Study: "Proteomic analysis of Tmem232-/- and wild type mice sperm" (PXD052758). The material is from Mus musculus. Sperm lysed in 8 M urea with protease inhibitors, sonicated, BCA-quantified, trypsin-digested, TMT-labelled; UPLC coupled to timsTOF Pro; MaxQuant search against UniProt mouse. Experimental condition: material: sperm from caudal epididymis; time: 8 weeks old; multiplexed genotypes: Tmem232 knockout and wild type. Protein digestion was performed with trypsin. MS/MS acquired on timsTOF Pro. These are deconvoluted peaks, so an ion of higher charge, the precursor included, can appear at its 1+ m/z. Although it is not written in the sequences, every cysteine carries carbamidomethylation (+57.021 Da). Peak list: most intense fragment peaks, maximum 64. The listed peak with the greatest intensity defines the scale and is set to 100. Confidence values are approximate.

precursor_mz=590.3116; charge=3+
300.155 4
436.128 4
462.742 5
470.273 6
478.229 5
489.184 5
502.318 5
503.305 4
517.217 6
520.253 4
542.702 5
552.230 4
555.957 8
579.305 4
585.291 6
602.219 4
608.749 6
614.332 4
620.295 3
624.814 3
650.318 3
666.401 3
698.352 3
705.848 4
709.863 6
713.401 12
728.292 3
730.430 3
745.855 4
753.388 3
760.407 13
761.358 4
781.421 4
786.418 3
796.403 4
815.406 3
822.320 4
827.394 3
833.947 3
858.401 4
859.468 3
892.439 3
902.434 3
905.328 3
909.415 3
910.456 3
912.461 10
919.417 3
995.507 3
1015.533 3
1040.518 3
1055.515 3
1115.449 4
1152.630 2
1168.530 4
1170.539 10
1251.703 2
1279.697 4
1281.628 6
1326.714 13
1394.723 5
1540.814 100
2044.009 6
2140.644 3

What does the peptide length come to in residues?
15 residues long.

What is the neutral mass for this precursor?
Computed: 1767.913 Da. Method: (m/z − 1.00728) × 3.

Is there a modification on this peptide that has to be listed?
None to report.

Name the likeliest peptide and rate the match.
{"DIDVVRDPVEEELLK": 0.99}

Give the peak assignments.
m/z 502.318: y4
m/z 614.332: y10^2
m/z 713.401: y12^2
m/z 760.407: y6
m/z 859.468: y7
m/z 892.439: b8-H2O
m/z 910.456: b8
m/z 1326.714: y11
m/z 1540.814: y13